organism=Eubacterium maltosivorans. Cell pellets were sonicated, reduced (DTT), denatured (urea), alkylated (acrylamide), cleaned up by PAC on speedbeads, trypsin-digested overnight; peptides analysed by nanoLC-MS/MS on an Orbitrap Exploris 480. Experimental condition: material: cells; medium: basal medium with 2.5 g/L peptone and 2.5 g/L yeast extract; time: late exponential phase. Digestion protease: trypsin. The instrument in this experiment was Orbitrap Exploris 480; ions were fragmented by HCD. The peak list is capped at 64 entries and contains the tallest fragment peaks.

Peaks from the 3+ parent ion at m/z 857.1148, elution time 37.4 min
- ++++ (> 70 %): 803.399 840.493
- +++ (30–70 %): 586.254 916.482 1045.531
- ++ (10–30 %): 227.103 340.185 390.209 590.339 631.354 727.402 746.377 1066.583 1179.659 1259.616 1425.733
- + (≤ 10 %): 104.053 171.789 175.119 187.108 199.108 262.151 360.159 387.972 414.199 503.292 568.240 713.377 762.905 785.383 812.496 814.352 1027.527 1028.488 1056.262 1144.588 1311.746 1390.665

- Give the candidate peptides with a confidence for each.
  1. RVLQTEIPELMDVEIGDQIQSR, probability 99%

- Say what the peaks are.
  {"104.05": "imm(M)", "175.12": "y1", "199.11": "int PE-CO", "227.10": "int PE", "262.15": "y2", "340.19": "int EIP", "360.16": "int LMD", "390.21": "y3", "414.20": "int IGDQ", "503.29": "y4", "586.25": "int PELMD", "590.34": "b10 2+", "631.35": "y5", "713.38": "b12 2+", "727.40": "b6", "746.38": "y6", "762.91": "b13 2+", "785.38": "y7-H2O", "803.40": "y7", "812.50": "a7", "840.49": "b7", "916.48": "y8", "1027.53": "y9-H2O", "1028.49": "y9-NH3", "1045.53": "y9", "1066.58": "b9", "1144.59": "y10", "1179.66": "b10", "1259.62": "y11", "1390.67": "y12", "1425.73": "b12"}

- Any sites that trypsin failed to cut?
  1, after R1.

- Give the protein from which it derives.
  4Fe-4S dicluster domain-containing protein (CPZ25_006590, A0A4P9C6H4), residues 1106 to 1127.

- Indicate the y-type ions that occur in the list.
  y1, y2, y3, y4, y5, y6, y7, y8, y9, y10, y11 and y12.